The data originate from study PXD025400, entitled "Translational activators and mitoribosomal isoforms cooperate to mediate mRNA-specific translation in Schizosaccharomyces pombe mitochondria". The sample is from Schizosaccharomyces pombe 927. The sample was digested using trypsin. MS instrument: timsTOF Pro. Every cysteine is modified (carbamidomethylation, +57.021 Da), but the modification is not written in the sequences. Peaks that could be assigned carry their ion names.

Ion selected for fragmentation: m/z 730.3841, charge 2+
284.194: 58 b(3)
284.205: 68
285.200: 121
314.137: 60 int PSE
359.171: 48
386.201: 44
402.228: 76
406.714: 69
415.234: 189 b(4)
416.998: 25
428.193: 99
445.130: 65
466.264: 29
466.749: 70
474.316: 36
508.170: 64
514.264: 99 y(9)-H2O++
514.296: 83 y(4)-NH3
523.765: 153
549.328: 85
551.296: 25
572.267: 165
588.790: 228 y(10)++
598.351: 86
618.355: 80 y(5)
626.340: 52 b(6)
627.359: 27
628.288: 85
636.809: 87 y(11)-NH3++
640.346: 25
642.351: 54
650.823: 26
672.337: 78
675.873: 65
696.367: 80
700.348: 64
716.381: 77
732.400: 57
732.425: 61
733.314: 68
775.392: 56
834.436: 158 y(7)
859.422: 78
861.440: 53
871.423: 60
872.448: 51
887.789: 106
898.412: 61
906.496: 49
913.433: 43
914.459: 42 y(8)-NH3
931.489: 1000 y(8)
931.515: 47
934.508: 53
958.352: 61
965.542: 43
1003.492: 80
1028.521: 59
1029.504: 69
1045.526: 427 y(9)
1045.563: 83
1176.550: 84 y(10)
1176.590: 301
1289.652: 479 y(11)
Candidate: AVIMNPSESLKDR
Match probability: 0.99
Modifications: none
Error: +2.5 ppm
Backbone bonds with an ion: 6 of 12
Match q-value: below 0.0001
Organism: Schizosaccharomyces pombe